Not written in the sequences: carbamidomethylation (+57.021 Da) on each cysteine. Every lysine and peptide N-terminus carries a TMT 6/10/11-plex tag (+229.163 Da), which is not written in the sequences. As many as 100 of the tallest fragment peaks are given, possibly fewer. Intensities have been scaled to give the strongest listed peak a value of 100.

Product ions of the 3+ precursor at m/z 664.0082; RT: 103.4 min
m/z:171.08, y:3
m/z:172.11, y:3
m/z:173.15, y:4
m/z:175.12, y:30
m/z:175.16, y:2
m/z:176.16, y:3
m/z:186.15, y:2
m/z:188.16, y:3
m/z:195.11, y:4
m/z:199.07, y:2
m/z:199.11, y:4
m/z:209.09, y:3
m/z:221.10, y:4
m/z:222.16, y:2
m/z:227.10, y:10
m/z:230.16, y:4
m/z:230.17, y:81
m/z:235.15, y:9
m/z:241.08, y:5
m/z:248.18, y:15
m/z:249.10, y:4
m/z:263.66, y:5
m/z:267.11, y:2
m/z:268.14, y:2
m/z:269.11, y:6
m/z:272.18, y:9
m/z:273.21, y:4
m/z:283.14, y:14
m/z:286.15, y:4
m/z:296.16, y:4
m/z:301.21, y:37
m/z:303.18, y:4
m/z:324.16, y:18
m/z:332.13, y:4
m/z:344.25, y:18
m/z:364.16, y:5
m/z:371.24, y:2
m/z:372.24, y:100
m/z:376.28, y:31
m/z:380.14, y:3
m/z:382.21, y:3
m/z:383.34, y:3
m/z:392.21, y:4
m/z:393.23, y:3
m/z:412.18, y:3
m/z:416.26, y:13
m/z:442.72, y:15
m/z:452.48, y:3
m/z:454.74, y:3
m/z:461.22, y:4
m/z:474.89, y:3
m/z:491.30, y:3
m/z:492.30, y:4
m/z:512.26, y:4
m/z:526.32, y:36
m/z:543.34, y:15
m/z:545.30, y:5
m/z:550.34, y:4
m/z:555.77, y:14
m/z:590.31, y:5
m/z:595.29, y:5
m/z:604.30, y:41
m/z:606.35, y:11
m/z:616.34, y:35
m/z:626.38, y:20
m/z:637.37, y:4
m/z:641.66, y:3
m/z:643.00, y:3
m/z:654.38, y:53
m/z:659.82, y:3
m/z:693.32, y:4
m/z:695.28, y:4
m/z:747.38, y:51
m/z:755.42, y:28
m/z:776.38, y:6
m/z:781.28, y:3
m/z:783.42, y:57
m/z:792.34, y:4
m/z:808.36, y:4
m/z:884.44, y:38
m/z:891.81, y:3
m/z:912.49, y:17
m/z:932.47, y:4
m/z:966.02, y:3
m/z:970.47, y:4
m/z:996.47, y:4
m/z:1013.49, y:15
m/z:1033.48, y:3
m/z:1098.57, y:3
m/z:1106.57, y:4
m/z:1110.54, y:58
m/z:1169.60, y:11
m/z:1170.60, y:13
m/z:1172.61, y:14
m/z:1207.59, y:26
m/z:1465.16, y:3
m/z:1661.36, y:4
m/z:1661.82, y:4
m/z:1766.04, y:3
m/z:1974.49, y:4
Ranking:
  AAPGQEPPEHMAELQR [99%]
Mods: only the fixed ones
Molecular formula: C82[13C]4H137N24[15N]O27S
Bonds covered: 14 of 15
Protein: Sulfhydryl oxidase 1 (QSOX1, O00391)
Organism: Homo sapiens
Observed mass: 1989.003 Da
Order not fixed by the main ion series: P3-G4
Fragment ions: b2 (372.24), whole tag (230.17), y9 (1110.54), b6 (783.42), b5 (654.38), y6 (747.38), y10^2+ (604.30), y7 (884.44), b1 (301.21), b4 (526.32), y5 (616.34), y1 (175.12), a6 (755.42), y10 (1207.59), a5 (626.38), int. EPP (324.16), a2 (344.25), y7^2+ (442.72), y8 (1013.49), int. PGQ (283.14), y9^2+ (555.77), y3 (416.26), int. EP (227.10), int. HM (269.11), y10-18^2+ (595.29), int. PEH (364.16), y4 (545.30), int. PPEH (461.22), y2-17 (286.15), a1 (273.21), int. PEHMAE (695.28), int. EH-18 (249.10), int. PP (195.11), int. EP-28 (199.11), y2 (303.18), b9 (1106.57), int. MAE (332.13), int. PGQE (412.18), y11-18^2+ (659.82), int. EP-18 (209.09), int. EH (267.11)

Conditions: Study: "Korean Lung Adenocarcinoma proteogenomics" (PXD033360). Organism: Homo sapiens. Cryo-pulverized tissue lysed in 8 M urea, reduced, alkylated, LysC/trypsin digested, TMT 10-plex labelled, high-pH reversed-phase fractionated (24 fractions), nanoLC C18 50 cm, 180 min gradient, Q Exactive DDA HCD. Recorded for this sample: material: lung tissue; clinical group: never-smoker lung adenocarcinoma without EGFR or ALK alteration; extract: tryptic peptides, high-pH reversed-phase fraction, global proteome; fraction: 12. The proteins had been digested by trypsin. Precursors were fragmented using HCD; instrument: Q Exactive.